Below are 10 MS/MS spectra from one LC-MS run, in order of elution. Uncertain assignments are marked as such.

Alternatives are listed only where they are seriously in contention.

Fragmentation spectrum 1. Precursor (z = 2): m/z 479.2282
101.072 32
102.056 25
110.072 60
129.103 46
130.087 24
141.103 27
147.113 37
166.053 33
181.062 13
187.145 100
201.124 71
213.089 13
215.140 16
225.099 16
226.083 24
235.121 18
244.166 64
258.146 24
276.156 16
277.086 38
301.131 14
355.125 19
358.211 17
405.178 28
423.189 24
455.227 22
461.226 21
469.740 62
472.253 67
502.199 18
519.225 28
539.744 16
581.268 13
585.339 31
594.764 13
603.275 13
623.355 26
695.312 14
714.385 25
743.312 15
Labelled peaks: y(1) +M(ox) 166.053; y(4) +PQQ 519.225; y(6) +SH 743.312; b(2) +TL 215.140; y(1)-CH4SO 102.056; y(2)-NH3 277.086; y(4)-CH4SO 455.227; y(4)-NH3 502.199; a(2) 187.145; immonium Q 101.072; immonium H 110.072
Top hit: TLSHPQQM(ox) (0.40)

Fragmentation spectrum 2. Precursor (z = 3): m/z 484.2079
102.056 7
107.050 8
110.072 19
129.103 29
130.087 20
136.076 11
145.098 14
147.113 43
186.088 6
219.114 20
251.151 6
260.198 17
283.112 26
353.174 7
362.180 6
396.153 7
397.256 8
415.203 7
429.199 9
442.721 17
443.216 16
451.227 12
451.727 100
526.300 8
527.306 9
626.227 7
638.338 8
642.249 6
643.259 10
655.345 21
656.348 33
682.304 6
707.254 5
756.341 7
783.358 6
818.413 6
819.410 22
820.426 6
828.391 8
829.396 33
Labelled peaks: a(2) 145.098; immonium E 102.056; immonium H 110.072
Top hit: TANDM(ox)IHAENM(diox)R (0.35)

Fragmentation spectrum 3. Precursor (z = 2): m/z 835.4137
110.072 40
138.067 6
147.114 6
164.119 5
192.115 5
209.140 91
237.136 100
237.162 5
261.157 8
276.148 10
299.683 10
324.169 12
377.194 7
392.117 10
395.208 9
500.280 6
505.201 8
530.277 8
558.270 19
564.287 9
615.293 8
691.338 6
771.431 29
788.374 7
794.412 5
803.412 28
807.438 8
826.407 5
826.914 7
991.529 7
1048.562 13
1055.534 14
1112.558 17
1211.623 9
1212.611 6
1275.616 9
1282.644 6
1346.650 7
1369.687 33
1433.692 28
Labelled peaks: y(1) +K 147.114; y(2) +N 261.157; y(5) +GM(ox)V 564.287; y(7) +SH 788.374; y(10) +PGL 1055.534; y(11) +G 1112.558; y(12) +Y 1275.616; y(13) +A 1346.650; y(14) +S 1433.692; b(2) +HV 237.136; b(3) +S 324.169; b(4) +A 395.208; b(5) +Y 558.270; b(6) +G 615.293; y(11)-CH4SO 1048.562; y(12)-CH4SO 1211.623; y(14)-CH4SO 1369.687; b(4)-H2O 377.194; a(2) 209.140; a(5) 530.277; p-CH4SO²⁺ 803.412; p-H2O²⁺ 826.407; immonium H 110.072; p-H2O²⁺ iso1 826.914
Top hit: HVSAYGPGLSHGM(ox)VNK (0.99)
Theoretical neutral mass: 1668.8042 Da
Precursor error: +5.2 ppm
Order taken from the database: H1-V2, P7-L9, S10-H11, G12-V14

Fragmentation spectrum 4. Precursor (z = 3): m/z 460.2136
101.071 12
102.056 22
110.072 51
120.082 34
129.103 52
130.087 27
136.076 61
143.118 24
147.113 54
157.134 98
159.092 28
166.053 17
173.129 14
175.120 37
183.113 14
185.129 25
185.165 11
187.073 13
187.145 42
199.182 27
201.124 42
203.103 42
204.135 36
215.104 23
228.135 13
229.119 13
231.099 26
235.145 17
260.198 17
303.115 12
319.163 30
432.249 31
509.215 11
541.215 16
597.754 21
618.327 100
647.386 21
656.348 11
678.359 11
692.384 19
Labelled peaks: y(1) +M(ox) 166.053; y(2) +H 303.115; y(8)²⁺ 541.215; y(9)²⁺ +L 597.754; b(2) +AL 185.129; y(1)-CH4SO 102.056; y(8)-CH4SO²⁺ 509.215; a(2) 157.134; immonium H 110.072; immonium Y 136.076
Top hit: ALLNNSHYYHM(ox) (0.55)

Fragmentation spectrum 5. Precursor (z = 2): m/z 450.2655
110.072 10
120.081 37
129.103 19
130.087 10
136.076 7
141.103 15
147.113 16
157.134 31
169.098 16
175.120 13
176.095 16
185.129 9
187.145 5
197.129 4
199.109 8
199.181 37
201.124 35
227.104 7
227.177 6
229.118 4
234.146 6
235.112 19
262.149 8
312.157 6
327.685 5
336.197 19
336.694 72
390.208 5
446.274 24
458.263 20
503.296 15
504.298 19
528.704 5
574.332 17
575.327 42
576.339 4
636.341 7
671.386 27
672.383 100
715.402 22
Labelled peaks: y(1) +K 147.113; y(4) +PVD 458.263; y(7) +GSL 715.402; b(2) +AL 185.129; y(1)-H2O 129.103; y(1)-NH3 130.087; a(2) 157.134
Top hit: ALGSLPVDK (0.50)

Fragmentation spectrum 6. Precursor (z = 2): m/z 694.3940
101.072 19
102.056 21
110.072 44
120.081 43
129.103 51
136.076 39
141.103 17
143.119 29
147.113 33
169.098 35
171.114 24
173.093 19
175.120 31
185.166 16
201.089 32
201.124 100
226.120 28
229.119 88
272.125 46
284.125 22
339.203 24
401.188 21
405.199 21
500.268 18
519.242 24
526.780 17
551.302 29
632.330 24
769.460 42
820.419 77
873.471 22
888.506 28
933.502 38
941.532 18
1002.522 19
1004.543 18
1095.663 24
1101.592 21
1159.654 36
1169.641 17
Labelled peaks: y(8) 888.506; y(11) +TGI 1159.654; b(2) +VE 229.119; b(5) +TGI 500.268; b(7) +LR 769.460; b(11) 1169.641; y(1)-H2O 102.056; y(11)-CH4SO 1095.663; b(10)-H2O²⁺ 526.780; a(2) 201.124; internal PGM(ox)V 401.188
Top hit: VETGILRPGM(ox)VVT (0.35)

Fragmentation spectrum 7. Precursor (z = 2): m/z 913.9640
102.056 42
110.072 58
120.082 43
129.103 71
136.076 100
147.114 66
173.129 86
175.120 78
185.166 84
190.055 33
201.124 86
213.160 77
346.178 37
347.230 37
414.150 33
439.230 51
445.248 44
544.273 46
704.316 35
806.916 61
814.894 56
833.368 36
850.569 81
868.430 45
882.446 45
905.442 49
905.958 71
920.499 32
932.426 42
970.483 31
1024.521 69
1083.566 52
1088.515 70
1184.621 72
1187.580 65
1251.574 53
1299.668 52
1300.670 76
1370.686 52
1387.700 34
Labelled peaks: y(1) +R 175.120; y(6) 704.316; y(8) +VE 932.426; y(10) +GV 1088.515; y(11) +Y 1251.574; b(2) +VL 213.160; y(8)-CH4SO 868.430; y(10)-CH4SO 1024.521; y(11)-CH4SO 1187.580; y(12)-CH4SO 1300.670; y(13)-CH4SO 1387.700; b(4)-H2O 445.248; a(2) 185.166; p-NH3²⁺ 905.442; immonium E 102.056; immonium H 110.072; immonium Y 136.076
Top hit: VLYSLYGVVEHSGTM(ox)R (0.40)

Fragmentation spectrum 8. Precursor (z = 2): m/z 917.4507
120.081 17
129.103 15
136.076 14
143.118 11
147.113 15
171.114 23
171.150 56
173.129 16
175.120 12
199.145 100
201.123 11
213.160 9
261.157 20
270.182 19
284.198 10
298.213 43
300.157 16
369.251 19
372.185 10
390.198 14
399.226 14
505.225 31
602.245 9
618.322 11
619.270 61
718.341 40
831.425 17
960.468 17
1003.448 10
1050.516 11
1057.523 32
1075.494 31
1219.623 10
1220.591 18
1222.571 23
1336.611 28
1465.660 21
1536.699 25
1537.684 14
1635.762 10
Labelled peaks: y(1) +K 147.113; y(2) +N 261.157; y(3) +E 390.198; y(4) +N(deam) 505.225; y(5) +N 619.270; y(6) +V 718.341; y(7) +I 831.425; y(8) +E 960.468; y(9) +D 1075.494; y(10) +F 1222.571; y(11) +N 1336.611; y(12) +E 1465.660; y(13) +A 1536.699; y(14) +V 1635.762; b(2) +VV 199.145; b(3) +V 298.213; b(4) +A 369.251; y(1)-H2O 129.103; y(3)-H2O 372.185; y(5)-NH3 602.245; a(2) 171.150; internal VA-CO 143.118; internal VA 171.114; internal IV 213.160; internal VVA 270.182; internal VAE 300.157; internal VVAE 399.226; immonium F 120.081
Top hit: VVVAENFDEIVNN(deam)ENK (0.98)
Theoretical neutral mass: 1832.8792 Da
Precursor error: +4.2 ppm
Order taken from the database: none

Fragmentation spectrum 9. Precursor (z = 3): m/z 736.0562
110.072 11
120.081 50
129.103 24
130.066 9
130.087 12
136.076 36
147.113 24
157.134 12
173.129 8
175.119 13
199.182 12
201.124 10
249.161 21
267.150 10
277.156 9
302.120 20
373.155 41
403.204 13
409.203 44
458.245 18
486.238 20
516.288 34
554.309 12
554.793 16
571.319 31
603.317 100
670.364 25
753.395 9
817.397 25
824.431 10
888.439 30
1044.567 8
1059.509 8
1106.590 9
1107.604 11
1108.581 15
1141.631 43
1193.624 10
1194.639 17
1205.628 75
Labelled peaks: y(1) +K 147.113; y(9) 1108.581; y(9)²⁺ 554.793; y(10) +P 1205.628; y(10)²⁺ 603.317; b(8) 817.397; b(9) +A 888.439; y(1)-H2O 129.103; y(1)-NH3 130.087; y(10)-CH4SO 1141.631; y(10)-CH4SO²⁺ 571.319; a(2) 199.182; immonium F 120.081
Top hit: ILMAAPGM(diox)AIPPFIM(ox)NTLEK (0.20); else ILM(diox)AAPGMAIPPFIM(ox)NTLEK (0.15)

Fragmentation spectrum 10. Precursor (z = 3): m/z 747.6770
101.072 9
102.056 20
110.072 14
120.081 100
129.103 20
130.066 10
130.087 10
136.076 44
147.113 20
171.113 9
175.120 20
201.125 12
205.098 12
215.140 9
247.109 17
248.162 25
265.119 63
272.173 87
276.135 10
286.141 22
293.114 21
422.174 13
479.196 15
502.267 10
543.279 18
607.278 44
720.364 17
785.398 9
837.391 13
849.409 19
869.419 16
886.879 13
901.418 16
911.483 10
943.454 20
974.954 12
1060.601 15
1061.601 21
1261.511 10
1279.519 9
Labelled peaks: y(1) +K 147.113; y(2) +T 248.162; y(5) +PM(ox)D 607.278; y(6) +L 720.364; y(7) +E 849.409; y(14)²⁺ 837.391; y(16)²⁺ +GA 901.418; y(17)²⁺ +F 974.954; b(2) +EY 293.114; b(11) 1279.519; y(1)-H2O 129.103; y(1)-NH3 130.087; y(5)-CH4SO 543.279; y(16)-CH4SO²⁺ 869.419; b(3)-H2O 422.174; b(4)-H2O 479.196; b(11)-H2O 1261.511; a(1) 102.056; a(2) 265.119; internal FG 205.098; internal FGA 276.135; immonium F 120.081; immonium Y 136.076
Top hit: EYFGAFGEIENIELPM(ox)DTK with a sodium ion in place of a proton (+21.982 Da) (unlocalised) (0.90)

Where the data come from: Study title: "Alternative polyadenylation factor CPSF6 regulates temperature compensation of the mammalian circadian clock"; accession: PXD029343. Sampled organism(s): Homo sapiens. Sample conditions: strain: U-2 OS; material: cells. The digestion used trypsin. Acquisition details: instrument Q Exactive HF, fragmentation HCD.